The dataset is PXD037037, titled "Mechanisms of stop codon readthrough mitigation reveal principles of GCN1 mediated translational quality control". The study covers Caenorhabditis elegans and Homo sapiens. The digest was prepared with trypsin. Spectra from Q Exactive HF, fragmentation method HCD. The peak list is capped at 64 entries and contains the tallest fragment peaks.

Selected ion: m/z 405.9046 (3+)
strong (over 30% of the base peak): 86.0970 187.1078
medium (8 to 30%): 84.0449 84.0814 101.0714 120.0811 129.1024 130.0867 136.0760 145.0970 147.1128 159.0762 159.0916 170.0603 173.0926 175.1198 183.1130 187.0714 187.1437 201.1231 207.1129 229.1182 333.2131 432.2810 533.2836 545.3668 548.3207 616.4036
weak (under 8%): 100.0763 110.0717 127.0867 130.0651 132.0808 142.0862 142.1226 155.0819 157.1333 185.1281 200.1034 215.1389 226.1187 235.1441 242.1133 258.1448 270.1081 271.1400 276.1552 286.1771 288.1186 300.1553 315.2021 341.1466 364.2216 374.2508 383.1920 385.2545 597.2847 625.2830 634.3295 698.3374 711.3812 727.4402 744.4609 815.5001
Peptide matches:
1. LDATAQALVK[Carboxymethyl]K, probability 0.75
Observed mass: 1214.692 Da
Assigned peaks: 147.1128 (y1), 333.2131 (y2), 432.2810 (y3), 545.3668 (y4), 616.4036 (y5), 744.4609 (y6), 815.5001 (y7), 229.1182 (b2), 300.1553 (b3), 129.1024 (y1-H2O), 130.0867 (y1-NH3), 315.2021 (y2-H2O), 727.4402 (y6-NH3), 364.2216 (y6-NH3(2+)), 383.1920 (b4-H2O), 201.1231 (a2), 270.1081 (int(DAT-H2O)), 271.1400 (int(AQA)), 288.1186 (int(DAT)), 84.0449 (imm Q-NH3), 84.0814 (imm K-NH3), 86.0970 (imm L/I), 101.0714 (imm Q)